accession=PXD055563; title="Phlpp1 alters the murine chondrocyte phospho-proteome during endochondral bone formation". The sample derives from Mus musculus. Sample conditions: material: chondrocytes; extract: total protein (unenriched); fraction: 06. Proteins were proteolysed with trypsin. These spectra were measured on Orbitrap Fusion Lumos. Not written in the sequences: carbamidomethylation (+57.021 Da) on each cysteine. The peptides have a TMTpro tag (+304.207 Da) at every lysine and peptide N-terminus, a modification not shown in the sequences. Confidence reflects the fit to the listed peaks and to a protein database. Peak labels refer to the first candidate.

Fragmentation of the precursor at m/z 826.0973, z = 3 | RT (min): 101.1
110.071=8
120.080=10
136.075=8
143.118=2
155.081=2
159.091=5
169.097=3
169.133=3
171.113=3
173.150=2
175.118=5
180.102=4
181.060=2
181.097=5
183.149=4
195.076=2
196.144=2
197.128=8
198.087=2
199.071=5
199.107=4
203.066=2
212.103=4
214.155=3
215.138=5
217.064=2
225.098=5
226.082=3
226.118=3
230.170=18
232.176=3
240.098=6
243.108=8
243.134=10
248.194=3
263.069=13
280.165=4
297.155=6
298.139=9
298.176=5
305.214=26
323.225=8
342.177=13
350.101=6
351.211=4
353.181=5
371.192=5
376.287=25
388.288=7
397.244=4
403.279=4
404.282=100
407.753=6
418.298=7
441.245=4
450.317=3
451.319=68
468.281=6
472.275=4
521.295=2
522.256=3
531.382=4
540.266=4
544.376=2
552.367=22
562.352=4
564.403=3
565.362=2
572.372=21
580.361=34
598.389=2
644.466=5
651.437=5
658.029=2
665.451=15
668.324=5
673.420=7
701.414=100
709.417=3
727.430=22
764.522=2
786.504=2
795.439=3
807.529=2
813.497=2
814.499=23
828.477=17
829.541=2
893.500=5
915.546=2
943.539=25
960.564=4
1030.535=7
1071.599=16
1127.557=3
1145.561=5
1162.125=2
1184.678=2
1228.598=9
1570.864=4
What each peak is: y1 at 451.319, y2 at 580.361, y3 at 727.430, y4 at 828.477, y6 at 1030.535, y7 at 1145.561, b1 at 404.282, b3 at 572.372, b4 at 701.414, b5 at 814.499, b6 at 943.539, b7 at 1071.599, b8 at 1184.678, y2-H2O at 562.352, y3-H2O at 709.417, y7-H2O at 1127.557, y8-CH4SO at 1228.598, a1 at 376.287, a3 at 544.376, a4 at 673.420, a5 at 786.504, a6 at 915.546, PA internal at 169.097, DS internal at 203.066, EL-CO internal at 215.138, EL internal at 243.134, M[+15.9949]D internal at 263.069, PAE internal at 298.139, M[+15.9949]DS internal at 350.101, LEQ-H2O internal at 353.181, LEQ internal at 371.192, PAELE internal at 540.266, PAELEQ internal at 668.324, imm. F at 120.080, whole tag at 305.214
Possible peptides:
* VPAELEQIM[+15.9949]DSDTFEK | 0.99
Chemical formula: C96[13C]14H176N20[15N]4O37S
Theoretical neutral mass: 2475.2700 Da
Error: +0.0 ppm
Bonds covered: 13 of 15
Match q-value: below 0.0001
Source protein: CAAX prenyl protease 1 homolog (Zmpste24, Q80W54)
Species: Mus musculus